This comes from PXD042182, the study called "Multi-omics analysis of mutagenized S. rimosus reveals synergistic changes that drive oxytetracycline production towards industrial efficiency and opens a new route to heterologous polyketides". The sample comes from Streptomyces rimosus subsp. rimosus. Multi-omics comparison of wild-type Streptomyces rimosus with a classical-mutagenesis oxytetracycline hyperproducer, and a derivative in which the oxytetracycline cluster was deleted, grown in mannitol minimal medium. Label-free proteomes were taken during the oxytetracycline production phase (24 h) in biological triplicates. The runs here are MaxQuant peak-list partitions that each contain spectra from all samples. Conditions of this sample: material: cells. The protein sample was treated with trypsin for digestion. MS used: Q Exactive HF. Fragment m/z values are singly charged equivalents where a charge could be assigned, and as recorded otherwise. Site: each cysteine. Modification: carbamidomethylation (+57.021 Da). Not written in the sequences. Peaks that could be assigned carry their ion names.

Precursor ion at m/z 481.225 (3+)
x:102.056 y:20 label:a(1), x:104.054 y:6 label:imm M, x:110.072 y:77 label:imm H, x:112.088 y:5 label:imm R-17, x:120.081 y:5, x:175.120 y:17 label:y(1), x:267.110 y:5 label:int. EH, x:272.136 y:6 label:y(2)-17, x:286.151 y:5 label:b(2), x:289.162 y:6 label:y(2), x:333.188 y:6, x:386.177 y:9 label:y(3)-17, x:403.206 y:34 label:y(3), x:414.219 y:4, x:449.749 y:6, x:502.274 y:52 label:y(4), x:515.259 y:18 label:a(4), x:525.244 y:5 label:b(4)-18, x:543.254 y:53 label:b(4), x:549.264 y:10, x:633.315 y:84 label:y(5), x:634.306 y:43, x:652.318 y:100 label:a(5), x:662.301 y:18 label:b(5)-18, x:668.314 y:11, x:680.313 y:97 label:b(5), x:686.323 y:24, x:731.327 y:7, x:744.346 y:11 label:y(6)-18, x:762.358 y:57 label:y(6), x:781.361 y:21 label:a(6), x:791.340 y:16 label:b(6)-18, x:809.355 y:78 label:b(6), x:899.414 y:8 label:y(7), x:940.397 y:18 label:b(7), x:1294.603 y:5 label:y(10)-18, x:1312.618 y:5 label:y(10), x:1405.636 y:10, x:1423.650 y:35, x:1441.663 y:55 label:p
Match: ERQEHEMVNNR
Match confidence: near certain, 99%
Mods: none; Chemical formula: C56H92N22O21S; Matched intensity: 85%